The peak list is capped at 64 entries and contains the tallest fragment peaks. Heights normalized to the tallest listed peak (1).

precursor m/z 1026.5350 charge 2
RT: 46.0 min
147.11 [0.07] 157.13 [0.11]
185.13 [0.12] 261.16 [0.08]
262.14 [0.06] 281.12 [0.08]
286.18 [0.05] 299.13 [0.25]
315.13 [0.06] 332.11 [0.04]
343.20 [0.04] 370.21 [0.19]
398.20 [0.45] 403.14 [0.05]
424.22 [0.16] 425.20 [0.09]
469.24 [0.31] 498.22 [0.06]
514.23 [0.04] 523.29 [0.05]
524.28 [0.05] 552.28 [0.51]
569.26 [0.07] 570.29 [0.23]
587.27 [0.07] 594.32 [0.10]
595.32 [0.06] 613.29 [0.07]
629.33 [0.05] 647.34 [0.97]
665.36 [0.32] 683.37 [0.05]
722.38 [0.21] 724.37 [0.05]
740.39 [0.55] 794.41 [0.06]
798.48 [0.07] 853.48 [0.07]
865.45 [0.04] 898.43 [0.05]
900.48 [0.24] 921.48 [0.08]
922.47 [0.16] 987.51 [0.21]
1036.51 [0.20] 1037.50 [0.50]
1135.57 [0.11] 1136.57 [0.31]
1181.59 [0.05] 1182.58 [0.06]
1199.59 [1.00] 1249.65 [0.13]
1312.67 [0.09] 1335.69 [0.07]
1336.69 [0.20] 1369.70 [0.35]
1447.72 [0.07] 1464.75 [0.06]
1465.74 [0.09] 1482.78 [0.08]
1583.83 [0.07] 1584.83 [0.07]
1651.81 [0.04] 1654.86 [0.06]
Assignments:
- y1, 147.11
- b4-H2O, 281.12
- internal ATL, 286.18
- b4, 299.13
- internal ATLG, 343.20
- a5, 370.21
- b5, 398.20
- b6, 469.24
- b7-H2O, 552.28
- b7, 570.29
- y6-H2O, 629.33
- y6, 647.34
- b8-H2O, 665.36
- b8, 683.37
- b9-H2O, 722.38
- b9, 740.39
- b10, 853.48
- y9, 900.48
- y10, 987.51
- y12-H2O, 1181.59
- y12, 1199.59
- b14, 1249.65
- y13, 1312.67
- y14, 1369.70
- y15, 1482.78
- y16, 1583.83
- y16 13C, 1584.83
- y17, 1654.86
Best hit: [Delta:H(2)C(2)]-AGSGVATLGLPDSPGVPSNTTK - 80%
Precursor neutral mass: 2051.055 Da

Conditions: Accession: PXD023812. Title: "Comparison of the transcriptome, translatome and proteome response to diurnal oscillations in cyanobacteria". The sample comes from Synechocystis sp. PCC 6803 substr. GT-I. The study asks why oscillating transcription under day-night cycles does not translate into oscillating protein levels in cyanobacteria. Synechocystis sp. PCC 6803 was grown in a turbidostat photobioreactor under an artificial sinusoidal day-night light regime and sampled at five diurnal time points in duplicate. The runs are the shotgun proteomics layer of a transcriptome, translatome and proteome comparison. Conditions of this sample: strain: PCC 6803 substrain GT-I; material: cells; medium: BG-11; setting: turbidostat photobioreactor, artificial day-night light regime, 7% CO2. Enzyme: trypsin. Fragment spectra were generated by HCD and measured on Q Exactive HF.